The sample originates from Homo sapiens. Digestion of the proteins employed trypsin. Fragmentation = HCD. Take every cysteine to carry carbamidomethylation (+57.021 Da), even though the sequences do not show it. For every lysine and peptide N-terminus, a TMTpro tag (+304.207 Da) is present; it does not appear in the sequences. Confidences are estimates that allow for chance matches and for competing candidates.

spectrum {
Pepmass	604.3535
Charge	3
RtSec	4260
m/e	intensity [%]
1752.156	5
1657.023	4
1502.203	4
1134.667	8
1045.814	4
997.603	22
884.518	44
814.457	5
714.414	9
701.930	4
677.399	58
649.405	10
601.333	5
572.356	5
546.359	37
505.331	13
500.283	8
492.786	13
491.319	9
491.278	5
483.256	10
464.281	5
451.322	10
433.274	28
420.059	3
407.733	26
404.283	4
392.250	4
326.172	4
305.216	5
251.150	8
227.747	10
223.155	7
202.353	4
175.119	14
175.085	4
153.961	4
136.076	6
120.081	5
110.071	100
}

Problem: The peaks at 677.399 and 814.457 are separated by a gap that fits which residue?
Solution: Gap 137.058: histidine (H), residue mass 137.059.

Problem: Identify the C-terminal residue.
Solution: R = arginine.

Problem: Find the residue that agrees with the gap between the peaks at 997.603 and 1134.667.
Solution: Taking the difference yields 137.064, in agreement with histidine (H), residue mass 137.059.

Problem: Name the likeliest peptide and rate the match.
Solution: QLMHLGLLTPVER (90%)

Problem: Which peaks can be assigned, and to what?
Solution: {"110.07": "Imm-H", "175.12": "y1", "223.16": "internal HL-28", "251.15": "internal HL", "305.22": "intact tag", "326.17": "internal PVE", "407.73": "b4(2+)", "433.27": "b1", "483.26": "y4-17", "492.79": "b6(2+)", "500.28": "y4", "546.36": "b2", "601.33": "y5", "649.41": "a3", "677.40": "b3", "714.41": "y6", "814.46": "b4", "884.52": "y8", "997.60": "y9", "1134.67": "y10"}